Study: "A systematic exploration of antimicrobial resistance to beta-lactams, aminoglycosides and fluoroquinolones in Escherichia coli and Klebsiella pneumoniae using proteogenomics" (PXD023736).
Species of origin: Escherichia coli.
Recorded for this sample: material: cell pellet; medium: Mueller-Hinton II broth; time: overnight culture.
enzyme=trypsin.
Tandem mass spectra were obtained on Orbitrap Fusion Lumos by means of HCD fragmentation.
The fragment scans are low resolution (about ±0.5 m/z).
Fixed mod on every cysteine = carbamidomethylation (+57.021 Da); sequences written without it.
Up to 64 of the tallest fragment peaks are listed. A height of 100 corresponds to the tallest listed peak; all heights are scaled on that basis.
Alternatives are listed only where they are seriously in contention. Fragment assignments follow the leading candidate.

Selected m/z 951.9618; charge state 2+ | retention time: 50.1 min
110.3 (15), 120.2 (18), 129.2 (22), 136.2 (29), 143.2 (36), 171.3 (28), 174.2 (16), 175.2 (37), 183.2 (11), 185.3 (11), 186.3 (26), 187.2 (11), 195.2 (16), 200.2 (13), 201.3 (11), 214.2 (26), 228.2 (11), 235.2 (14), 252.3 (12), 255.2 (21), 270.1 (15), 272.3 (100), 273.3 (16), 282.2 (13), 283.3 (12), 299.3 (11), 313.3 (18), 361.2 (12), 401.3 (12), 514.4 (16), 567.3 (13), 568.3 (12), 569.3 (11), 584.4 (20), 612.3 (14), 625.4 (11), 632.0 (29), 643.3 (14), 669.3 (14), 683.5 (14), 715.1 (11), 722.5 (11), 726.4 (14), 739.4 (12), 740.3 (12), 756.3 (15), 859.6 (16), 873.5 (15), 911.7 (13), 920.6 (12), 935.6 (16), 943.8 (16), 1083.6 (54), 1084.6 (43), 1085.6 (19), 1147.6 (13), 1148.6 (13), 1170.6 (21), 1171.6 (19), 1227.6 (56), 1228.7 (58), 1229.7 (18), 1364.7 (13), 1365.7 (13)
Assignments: 175.2: y1; 272.3: y2; 401.3: y3; 514.4: y4; 643.3: y5; 1147.6: y9; 715.1: y12^2+; 171.3: b2; 361.2: b3; 612.3: b5; 669.3: b6; 756.3: b7; 255.2: y2-NH3; 625.4: y5-H2O; 739.4: b7-NH3; 143.2: a2; 584.4: a5; 110.3: imm H; 120.2: imm F
Putative peptide: GIW[+3.9949]NHGSPLFM[+15.9949]EIEPR (very likely, 90%)
PTMs: oxidation to kynurenine on W3 and oxidation on M11
Calculated mass: 1901.9094 Da
Share of listed intensity explained: 33%
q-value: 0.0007
Source protein: Nucleoside-specific channel-forming protein Tsx (tsx, P0A928)
Protein positions: 90-105
Neutral mass: 1901.909 Da
Stretches of unproven order: G1-I2, P8-M11